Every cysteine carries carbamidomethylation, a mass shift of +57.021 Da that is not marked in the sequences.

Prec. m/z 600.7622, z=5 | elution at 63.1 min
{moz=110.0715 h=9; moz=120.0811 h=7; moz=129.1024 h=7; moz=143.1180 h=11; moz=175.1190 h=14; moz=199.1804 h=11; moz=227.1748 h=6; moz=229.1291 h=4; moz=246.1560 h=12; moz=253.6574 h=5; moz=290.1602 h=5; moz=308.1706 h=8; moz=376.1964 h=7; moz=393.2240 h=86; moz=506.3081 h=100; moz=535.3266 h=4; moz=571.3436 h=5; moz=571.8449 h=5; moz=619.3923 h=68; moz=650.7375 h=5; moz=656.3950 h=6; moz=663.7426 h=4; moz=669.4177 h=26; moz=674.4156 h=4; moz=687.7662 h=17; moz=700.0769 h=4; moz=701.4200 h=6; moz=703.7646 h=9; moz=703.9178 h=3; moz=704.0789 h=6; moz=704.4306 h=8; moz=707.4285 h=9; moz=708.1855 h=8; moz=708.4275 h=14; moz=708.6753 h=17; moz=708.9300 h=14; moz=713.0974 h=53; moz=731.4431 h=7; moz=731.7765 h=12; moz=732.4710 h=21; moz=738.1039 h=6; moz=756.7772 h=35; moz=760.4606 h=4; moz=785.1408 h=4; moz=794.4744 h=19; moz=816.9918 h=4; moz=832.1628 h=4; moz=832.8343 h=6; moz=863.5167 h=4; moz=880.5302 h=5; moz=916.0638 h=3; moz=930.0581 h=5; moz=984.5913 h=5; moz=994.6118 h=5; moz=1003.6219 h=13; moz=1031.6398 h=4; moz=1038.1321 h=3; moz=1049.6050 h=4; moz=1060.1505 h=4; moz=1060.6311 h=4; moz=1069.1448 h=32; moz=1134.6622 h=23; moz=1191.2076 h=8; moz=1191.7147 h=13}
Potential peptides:
1. GLHSKAKYKKVQLVRLVGMMLLIFAR	fairly confident, 90%
Theoretical neutral mass: 2998.7816 Da | Precursor error: -2.3 ppm | Bond coverage: 11 of 25 | Protein match: Inositol polyphosphate 5-phosphatase OCRL (OCRL, Q01968) | Species: Homo sapiens
Peak labels:
- 175.1190: y1
- 246.1560: y2
- 393.2240: y3
- 506.3081: y4
- 253.6574: y4(2+)
- 619.3923: y5
- 732.4710: y6
- 863.5167: y7
- 880.5302: y15(2+)
- 930.0581: y16(2+)
- 308.1706: b3
- 571.3436: b10(2+)
- 1003.6219: b18(2+)
- 669.4177: b18(3+)
- 1069.1448: b19(2+)
- 713.0974: b19(3+)
- 1134.6622: b20(2+)
- 756.7772: b20(3+)
- 1191.2076: b21(2+)
- 794.4744: b21(3+)
- 832.1628: b22(3+)
- 229.1291: y2-17
- 376.1964: y3-17
- 290.1602: b3-18
- 994.6118: b18-18(2+)
- 1060.6311: b19-17(2+)
- 143.1180: a2
- 199.1804: int(LL-28)
- 227.1748: int(LL)
- 110.0715: immonium H
- 120.0811: immonium F
- 571.8449: b10(2+) 13C
- 1191.7147: b21(2+) 13C

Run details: Taxon: Homo sapiens. Proteins were cut into peptides with trypsin. Peptides were fragmented with HCD.